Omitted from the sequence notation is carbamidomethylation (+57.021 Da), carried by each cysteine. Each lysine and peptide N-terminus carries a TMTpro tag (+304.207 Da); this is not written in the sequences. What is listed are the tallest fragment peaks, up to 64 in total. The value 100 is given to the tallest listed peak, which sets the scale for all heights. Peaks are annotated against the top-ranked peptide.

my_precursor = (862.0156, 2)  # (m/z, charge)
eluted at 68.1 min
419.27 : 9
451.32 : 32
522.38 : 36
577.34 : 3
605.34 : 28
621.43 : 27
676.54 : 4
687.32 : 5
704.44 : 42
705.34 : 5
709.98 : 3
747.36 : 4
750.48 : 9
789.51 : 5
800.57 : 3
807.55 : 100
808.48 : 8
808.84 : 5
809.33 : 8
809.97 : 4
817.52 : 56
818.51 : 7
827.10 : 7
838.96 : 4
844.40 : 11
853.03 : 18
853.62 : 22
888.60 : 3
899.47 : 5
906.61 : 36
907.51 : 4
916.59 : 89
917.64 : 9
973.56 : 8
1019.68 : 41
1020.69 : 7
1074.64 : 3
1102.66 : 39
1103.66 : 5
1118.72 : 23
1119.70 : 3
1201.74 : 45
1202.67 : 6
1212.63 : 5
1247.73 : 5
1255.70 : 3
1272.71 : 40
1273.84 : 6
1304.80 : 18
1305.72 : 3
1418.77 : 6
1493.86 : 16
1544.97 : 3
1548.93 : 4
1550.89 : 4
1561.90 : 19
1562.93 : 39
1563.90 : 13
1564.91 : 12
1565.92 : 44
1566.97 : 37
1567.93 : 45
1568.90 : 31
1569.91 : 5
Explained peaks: y1 at 451.32 | y2 at 522.38 | y3 at 621.43 | y4 at 750.48 | y5 at 807.55 | y6 at 906.61 | y7 at 1019.68 | y8 at 1118.72 | y9 at 1247.73 | y10 at 1304.80 | b1 at 419.27 | b3 at 605.34 | b4 at 704.44 | b5 at 817.52 | b6 at 916.59 | b7 at 973.56 | b8 at 1102.66 | b9 at 1201.74 | b10 at 1272.71 | b4-NH3 at 687.32 | b5-NH3 at 800.57 | b6-NH3 at 899.47 | b10-NH3 at 1255.70 | a3 at 577.34 | a4 at 676.54 | a8 at 1074.64 | p-H2O^2 at 853.03 | b4 M+1 at 705.34 | y5 M+1 at 808.48 | b5 M+1 at 818.51 | y6 M+1 at 907.51 | b6 M+1 at 917.64 | y7 M+1 at 1020.69 | b8 M+1 at 1103.66 | y8 M+1 at 1119.70 | b9 M+1 at 1202.67 | b10 M+1 at 1273.84 | y10 M+1 at 1305.72
Match: NGEVLVGEVAK - near certain
Formula: C64[13C]14H133N15[15N]4O23
Calculated mass: 1722.0173 Da
Mass error: -0.4 ppm
Matched intensity: 69%
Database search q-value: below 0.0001
Taxon: Streptomyces formicae
Observed mass: 1722.017 Da
Order not shown by the fragments: none

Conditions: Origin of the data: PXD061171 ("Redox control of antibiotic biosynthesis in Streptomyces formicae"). Sample from Streptomyces formicae. Experimental condition: material: whole-cell biomass; medium: SFM agar; time: 5 days growth. Cleaved with trypsin. Mass spectrometer: Orbitrap Eclipse. Fragmentation method: CID. Expect fragment mass errors of up to 0.5 m/z.